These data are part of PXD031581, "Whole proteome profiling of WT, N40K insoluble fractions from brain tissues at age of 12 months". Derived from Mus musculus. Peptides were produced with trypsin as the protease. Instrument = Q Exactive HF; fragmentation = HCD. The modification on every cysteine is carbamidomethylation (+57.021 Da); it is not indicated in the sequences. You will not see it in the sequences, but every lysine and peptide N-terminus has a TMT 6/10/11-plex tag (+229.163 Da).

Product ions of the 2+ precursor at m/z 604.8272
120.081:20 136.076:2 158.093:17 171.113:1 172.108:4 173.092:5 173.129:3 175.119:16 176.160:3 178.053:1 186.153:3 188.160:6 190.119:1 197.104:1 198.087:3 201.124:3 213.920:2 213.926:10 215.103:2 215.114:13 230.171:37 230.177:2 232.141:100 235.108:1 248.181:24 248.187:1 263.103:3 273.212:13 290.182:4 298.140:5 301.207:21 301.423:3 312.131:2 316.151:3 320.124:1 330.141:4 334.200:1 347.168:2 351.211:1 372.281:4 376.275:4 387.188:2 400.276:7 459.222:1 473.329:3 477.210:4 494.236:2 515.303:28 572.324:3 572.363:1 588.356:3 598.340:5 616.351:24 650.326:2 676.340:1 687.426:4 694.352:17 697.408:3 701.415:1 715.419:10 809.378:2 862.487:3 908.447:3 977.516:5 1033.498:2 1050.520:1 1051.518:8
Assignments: y1 175.119 | y2 232.141 | y3 347.168 | y4 494.236 | y6 694.352 | y7 809.378 | y8 908.447 | b1 301.207 | b2 400.276 | b3 515.303 | b4 616.351 | b5 715.419 | b6 862.487 | b7 977.516 | y1-NH3 158.093 | y2-NH3 215.114 | y3-NH3 330.141 | y4-NH3 477.210 | y6-H2O 676.340 | b4-H2O 598.340 | b5-H2O 697.408 | a1 273.212 | a2 372.281 | a4 588.356 | a5 687.426 | int(TV-CO) 173.129 | int(TV) 201.124 | int(VD) 215.103 | int(FN[Deamidated]-CO) 235.108 | int(FN[Deamidated]) 263.103 | int(VDT-H2O) 298.140 | int(VDT) 316.151 | int(FN[Deamidated]G) 320.124 | F immonium 120.081 | tag ion 230.171
Best hit: AVDTVFN[Deamidated]GR (firm, 99%)
Chemical formula: C50[13C]4H86N13[15N]O17
Theoretical neutral mass: 1207.6400 Da
Precursor error: -0.1 ppm
Cleavages seen: 8 of 8
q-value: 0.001
Protein's organism: Mus musculus
Measured neutral mass: 1207.640 Da
Order taken from the database: none